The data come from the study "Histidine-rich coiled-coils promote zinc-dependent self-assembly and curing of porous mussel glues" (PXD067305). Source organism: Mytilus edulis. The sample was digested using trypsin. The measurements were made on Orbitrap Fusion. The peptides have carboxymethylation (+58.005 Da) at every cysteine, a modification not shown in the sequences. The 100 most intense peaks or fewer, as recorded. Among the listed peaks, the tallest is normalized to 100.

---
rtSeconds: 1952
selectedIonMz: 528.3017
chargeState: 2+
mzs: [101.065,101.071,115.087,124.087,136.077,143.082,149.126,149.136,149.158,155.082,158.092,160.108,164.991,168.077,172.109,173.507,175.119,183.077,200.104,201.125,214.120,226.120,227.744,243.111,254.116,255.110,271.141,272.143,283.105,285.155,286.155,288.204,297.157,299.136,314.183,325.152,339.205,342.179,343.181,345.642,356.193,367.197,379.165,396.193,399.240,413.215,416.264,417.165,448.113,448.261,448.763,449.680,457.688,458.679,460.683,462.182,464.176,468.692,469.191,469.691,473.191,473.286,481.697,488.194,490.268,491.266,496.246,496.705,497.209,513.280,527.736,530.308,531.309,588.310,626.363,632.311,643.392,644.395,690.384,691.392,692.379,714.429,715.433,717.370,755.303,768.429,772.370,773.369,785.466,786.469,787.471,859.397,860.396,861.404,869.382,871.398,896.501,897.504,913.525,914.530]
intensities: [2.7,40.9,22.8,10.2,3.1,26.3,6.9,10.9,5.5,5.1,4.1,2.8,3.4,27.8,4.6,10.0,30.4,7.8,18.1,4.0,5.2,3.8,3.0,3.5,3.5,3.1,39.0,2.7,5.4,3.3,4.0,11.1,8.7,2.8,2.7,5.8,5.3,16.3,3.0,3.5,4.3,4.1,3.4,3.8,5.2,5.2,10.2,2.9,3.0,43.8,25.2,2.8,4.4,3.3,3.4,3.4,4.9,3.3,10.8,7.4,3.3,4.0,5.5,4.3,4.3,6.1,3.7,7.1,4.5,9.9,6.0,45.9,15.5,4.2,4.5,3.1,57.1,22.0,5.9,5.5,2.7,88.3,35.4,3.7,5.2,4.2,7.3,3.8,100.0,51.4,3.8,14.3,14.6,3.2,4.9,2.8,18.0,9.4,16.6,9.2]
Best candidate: AAQAALNQLR, probability 99%
Chemical formula: C44H78N16O14
Theoretical neutral mass: 1054.5883 Da
Bonds covered: 8 of 9
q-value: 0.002
Species: Mytilus edulis
Peptide ends: one end was not made by the enzyme
Identified fragments: 175.12 y1 +R, 288.20 y2 +L, 416.26 y3 +Q, 530.31 y4 +N, 643.39 y5 +L, 714.43 y6 +A, 785.47 y7 +A, 913.53 y8 +Q, 143.08 b2 +AA, 271.14 b3 +Q, 342.18 b4 +A, 413.22 b5 +A, 158.09 y1-NH3, 399.24 y3-NH3, 513.28 y4-NH3, 626.36 y5-NH3, 896.50 y8-NH3, 254.12 b3-NH3, 325.15 b4-NH3, 396.19 b5-NH3, 115.09 a2, 314.18 a4, 172.11 AQ-CO internal, 200.10 AQ internal, 243.11 NQ internal, 356.19 LNQ internal, 101.07 imm Q, 272.14 b3 isotope, 343.18 b4 isotope, 531.31 y4 isotope, 644.40 y5 isotope, 715.43 y6 isotope, 786.47 y7 isotope, 787.47 y7 2nd isotope, 897.50 y8-NH3 isotope, 914.53 y8 isotope